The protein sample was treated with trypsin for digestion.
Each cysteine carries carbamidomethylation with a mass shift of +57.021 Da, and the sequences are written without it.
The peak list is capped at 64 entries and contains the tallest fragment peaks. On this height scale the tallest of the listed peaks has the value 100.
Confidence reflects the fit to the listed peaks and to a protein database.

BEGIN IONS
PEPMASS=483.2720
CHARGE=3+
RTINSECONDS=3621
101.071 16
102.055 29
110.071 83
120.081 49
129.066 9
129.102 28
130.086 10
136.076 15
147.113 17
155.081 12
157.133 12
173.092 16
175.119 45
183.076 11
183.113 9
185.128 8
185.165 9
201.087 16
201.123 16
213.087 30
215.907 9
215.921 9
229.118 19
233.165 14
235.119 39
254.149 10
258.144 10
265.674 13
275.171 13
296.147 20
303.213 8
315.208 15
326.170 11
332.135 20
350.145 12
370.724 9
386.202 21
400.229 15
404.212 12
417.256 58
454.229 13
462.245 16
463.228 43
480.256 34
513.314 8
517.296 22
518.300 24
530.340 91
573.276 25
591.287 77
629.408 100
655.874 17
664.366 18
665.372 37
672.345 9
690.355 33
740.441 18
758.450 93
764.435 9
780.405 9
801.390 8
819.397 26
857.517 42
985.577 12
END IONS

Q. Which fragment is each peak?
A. 175.119 y1, 303.213 y2, 417.256 y3, 530.340 y4, 265.674 y4²⁺, 629.408 y5, 315.208 y5²⁺, 758.450 y6, 655.874 y11²⁺, 235.119 b2, 350.145 b3, 690.355 b6, 819.397 b7, 400.229 y3-NH3, 513.314 y4-NH3, 740.441 y6-H2O, 370.724 y6-H2O²⁺, 332.135 b3-H2O, 672.345 b6-H2O, 801.390 b7-H2O, 201.123 internal EV-CO, 213.087 internal PD, 229.118 internal EV, 101.071 imm. Q, 102.055 imm. E, 110.071 imm. H

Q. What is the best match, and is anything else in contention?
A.
1) HPDVQLEVLNKR, very high, 99%

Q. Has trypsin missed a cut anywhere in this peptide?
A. 1: after K11.

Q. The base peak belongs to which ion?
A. m/z 629.408 is due to y5, that is, the last 5 residues (VLNKR), charge 1+.

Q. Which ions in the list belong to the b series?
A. b2, b3, b6 and b7.

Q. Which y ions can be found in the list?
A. y1, y2, y3, y4, y5, y6 and y11.